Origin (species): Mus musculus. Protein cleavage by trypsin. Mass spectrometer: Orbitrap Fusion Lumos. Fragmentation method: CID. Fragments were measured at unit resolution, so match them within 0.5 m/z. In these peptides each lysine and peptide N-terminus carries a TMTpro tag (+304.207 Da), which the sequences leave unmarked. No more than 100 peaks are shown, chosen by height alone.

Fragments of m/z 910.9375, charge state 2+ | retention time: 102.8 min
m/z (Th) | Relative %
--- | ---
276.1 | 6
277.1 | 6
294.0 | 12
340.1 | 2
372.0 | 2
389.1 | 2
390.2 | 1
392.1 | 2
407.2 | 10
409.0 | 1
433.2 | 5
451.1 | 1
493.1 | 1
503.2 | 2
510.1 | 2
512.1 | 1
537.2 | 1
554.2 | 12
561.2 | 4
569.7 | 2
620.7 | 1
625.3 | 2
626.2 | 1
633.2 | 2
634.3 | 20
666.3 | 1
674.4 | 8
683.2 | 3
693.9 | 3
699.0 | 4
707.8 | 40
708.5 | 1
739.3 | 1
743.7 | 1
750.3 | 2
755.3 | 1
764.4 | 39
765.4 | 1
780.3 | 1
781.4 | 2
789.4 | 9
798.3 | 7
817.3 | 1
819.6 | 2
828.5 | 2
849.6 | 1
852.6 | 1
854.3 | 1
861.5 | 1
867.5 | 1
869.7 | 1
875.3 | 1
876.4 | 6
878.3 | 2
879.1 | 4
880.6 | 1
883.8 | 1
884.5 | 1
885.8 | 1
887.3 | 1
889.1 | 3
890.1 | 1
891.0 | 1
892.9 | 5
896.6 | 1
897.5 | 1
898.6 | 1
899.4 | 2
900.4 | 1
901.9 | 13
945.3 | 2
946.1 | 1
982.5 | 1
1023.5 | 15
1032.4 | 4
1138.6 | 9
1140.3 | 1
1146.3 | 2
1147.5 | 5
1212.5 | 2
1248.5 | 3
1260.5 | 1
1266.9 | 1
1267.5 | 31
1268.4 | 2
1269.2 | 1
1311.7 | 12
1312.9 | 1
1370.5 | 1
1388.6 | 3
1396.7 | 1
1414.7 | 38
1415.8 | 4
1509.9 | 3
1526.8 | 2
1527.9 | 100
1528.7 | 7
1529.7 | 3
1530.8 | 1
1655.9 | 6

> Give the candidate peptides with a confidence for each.
QQLDSFDEFIQM[Oxidation] - 0.99

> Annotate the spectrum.
  294.0 y(2)
  407.2 y(3)
  554.2 y(4)
  683.2 y(5)
  798.3 y(6)
  945.3 y(7)
  1032.4 y(8)
  1147.5 y(9)
  1388.6 y(11)
  433.2 b(1)
  561.2 b(2)
  674.4 b(3)
  789.4 b(4)
  876.4 b(5)
  1023.5 b(6)
  1138.6 b(7)
  1267.5 b(8)
  1414.7 b(9)
  1527.9 b(10)
  1655.9 b(11)
  276.1 y(2)-18
  277.1 y(2)-17
  901.9 parent-18^2
  1268.4 b(8) iso1
  1415.8 b(9) iso1
  1528.7 b(10) iso1